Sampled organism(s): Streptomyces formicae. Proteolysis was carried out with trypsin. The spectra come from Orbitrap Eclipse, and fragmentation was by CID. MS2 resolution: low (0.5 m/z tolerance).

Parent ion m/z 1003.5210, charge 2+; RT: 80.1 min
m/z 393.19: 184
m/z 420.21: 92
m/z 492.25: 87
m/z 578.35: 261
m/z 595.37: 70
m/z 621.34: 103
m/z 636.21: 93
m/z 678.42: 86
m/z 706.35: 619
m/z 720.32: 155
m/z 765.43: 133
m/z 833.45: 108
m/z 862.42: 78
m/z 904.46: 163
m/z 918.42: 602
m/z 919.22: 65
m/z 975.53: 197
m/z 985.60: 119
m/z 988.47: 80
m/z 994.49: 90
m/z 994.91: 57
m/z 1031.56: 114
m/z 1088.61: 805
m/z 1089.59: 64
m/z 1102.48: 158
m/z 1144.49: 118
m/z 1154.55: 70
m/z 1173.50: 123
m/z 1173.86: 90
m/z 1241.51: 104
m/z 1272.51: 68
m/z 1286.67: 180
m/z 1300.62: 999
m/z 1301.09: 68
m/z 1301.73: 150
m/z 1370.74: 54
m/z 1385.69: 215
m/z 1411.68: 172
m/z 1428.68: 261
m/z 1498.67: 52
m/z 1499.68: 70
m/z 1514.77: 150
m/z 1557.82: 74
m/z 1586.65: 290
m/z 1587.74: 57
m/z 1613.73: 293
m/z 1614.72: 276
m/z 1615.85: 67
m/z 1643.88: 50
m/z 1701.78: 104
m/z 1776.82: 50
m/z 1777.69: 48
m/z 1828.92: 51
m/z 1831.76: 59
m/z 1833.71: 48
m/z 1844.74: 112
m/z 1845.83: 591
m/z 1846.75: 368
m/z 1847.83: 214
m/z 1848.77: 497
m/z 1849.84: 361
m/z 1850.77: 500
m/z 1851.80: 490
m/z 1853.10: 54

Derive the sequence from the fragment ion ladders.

The precursor has m/z 1003.5210 and charge 2+, which gives a neutral mass of 2005.027 Da.

y series read C-terminus first; origin at water plus a proton (19.018):
y ion 492.25: +473.23 = an unassigned stretch
y ion 621.34: +129.09 = E
y ion 720.32: +98.98 = V
y ion 833.45: +113.13 = L/I
y ion 904.46: +71.01 = A
y ion 975.53: +71.07 = A
y ion 1088.61: +113.08 = L/I
y ion 1300.62: +212.01 = a gap that may be D + P, or L/I + V (this step gives no order)
y ion 1428.68: +128.06 = Q
y ion 1557.82: +129.14 = E
Beyond the last y ion, up to the whole peptide (MH+): 448.21 = a gap that may be G + S, after taking off the terminal +304.21 (this step gives no order)

Series: b; read from: N-terminus; start: a proton (1.007):
b ion 578.35: +577.34 = a gap that may be C(+57.02) + L/I, or S + W, after taking off the terminal +304.21 (this step gives no order)
b ion 706.35: +128.00 = Q
b ion 918.42: +212.07 = a gap that may be D + P, or L/I + V (this step gives no order)
b ion 1031.56: +113.14 = L/I
b ion 1102.48: +70.92 = A
b ion 1173.50: +71.02 = A
b ion 1286.67: +113.17 = L/I
b ion 1385.69: +99.02 = V
b ion 1514.77: +129.08 = E
b ion 1643.88: +129.11 = E
b ion 1831.76: +187.88 = a gap that may be G + M, or S + T (this step gives no order)
From the final b ion to the whole peptide (MH+ minus water): 156.26 = R

From these steps alone: {448.21}EQ{212.07}LAALVEE{187.88}R. Leu and Ile weigh the same, so both are written L.

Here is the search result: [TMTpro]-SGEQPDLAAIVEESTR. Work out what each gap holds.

[TMTpro]-SG accounts for the 448.21 gap (calc. 448.261).
PD accounts for the 212.07 gap (calc. 212.080).
ST accounts for the 187.88 gap (calc. 188.080).
Whole peptide: calculated 2005.029 Da, measured 2005.027.

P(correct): 99%
Labelled peaks: 492.25: y(4); 578.35: b(3); 621.34: y(5); 678.42: a(4); 706.35: b(4); 720.32: y(6); 833.45: y(7); 904.46: y(8); 918.42: b(6); 919.22: b(6) iso1; 975.53: y(9); 994.49: prec-H2O²⁺; 1031.56: b(7); 1088.61: y(10); 1089.59: y(10) iso1; 1102.48: b(8); 1173.50: b(9); 1286.67: b(10); 1300.62: y(12); 1385.69: b(11); 1411.68: y(13)-NH3; 1428.68: y(13); 1514.77: b(12); 1557.82: y(14); 1643.88: b(13); 1831.76: b(15)